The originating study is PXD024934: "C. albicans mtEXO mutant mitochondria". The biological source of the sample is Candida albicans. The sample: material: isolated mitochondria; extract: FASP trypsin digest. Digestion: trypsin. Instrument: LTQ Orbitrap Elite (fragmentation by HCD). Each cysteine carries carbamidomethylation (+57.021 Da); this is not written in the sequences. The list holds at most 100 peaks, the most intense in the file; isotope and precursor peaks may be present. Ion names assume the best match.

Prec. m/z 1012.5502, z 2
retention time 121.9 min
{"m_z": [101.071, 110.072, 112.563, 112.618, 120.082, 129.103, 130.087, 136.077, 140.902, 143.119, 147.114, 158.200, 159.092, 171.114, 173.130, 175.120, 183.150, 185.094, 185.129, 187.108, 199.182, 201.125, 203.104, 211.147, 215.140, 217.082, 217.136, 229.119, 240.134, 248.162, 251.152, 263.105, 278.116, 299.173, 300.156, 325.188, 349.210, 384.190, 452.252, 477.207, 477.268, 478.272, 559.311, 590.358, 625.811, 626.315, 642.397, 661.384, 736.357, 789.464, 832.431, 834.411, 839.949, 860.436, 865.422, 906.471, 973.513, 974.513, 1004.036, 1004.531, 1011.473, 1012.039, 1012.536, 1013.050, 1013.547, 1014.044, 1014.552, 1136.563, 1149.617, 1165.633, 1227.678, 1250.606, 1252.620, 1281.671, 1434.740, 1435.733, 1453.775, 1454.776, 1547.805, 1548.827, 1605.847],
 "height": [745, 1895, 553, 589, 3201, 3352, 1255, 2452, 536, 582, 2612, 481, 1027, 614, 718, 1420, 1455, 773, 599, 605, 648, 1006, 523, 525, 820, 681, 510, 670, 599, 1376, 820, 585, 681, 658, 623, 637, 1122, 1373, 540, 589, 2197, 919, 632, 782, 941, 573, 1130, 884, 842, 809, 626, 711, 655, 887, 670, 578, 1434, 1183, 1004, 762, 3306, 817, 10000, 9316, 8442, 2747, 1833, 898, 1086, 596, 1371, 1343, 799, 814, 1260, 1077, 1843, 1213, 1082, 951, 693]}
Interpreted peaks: 147.114 y1; 248.162 y2; 349.210 y3; 477.268 y5; 590.358 y6; 661.384 y7; 860.436 b7; 973.513 b8; 1136.563 b9; 1250.606 b10; 625.811 b10^2; 1434.740 b12; 1547.805 b13; 129.103 y1-H2O; 130.087 y1-NH3; 832.431 a7; 1004.036 p-NH3^2; 299.173 NIA internal; 120.082 imm(F); 136.077 imm(Y); 478.272 y5 13C; 626.315 b10^2 13C; 974.513 b8 13C; 1004.531 p-NH3^2 13C; 1435.733 b12 13C
Ranked matches:
1. FNDRDVILYNIALGATTK (0.99)
Molecular formula: C91H146N24O28 | Calculated mass: 2023.0738 Da | Precursor mass error: +5.9 ppm | Share of listed intensity explained: 31% | Cleavages seen: 10 of 17 | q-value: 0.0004 | From protein: Peroxisomal hydratase-dehydrogenase-epimerase (FOX2, A0A1D8PJ13) | Location: 635-652 | Neutral mass: 2023.086 Da | Order not shown by the fragments: F1-I7, G14-A15